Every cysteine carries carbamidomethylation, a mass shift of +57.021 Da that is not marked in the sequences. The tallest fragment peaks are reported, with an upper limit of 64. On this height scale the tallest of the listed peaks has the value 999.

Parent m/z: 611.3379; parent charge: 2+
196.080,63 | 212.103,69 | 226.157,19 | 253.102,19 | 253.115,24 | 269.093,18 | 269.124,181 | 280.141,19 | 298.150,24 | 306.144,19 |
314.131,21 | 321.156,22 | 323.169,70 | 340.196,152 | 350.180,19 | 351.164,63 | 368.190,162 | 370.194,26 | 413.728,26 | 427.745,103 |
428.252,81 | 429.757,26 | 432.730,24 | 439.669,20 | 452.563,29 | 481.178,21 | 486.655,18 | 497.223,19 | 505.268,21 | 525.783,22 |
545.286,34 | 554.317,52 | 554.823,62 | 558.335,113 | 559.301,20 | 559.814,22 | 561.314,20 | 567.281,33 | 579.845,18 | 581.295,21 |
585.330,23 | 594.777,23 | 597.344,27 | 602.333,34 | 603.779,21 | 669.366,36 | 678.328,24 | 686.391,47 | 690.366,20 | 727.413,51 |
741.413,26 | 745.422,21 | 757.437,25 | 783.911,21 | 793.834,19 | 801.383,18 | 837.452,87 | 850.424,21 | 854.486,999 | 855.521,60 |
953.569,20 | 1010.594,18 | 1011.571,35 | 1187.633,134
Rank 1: NPGVPAQGLNVR, probability 0.99
Modified residues: none | Molecular formula: C52H88N18O16 | Precursor error: -1.1 ppm | Intensity explained: 61% | Cleavages seen: 7 of 11 | Species: Caulobacter vibrioides | Measured neutral mass: 1220.661 Da | Residues whose order the peaks leave open: G8-R12
Fragment annotation: 212.10 = b2; 269.12 = b3; 340.20 = a4; 350.18 = b4-18; 351.16 = b4-17; 368.19 = b4; 427.75 = y8^2+; 554.32 = y11^2+; 554.82 = y11^2+ M+1; 558.34 = y5; 602.33 = prec-18^2+; 669.37 = y6-17; 686.39 = y6; 757.44 = y7; 837.45 = y8-17; 854.49 = y8

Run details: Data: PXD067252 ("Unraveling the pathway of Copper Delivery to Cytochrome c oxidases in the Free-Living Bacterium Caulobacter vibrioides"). Taxon: Caulobacter vibrioides NA1000. Conditions of this sample: strain: NA1000; material: whole cells. The proteins had been digested by trypsin. The instrument was timsTOF Pro.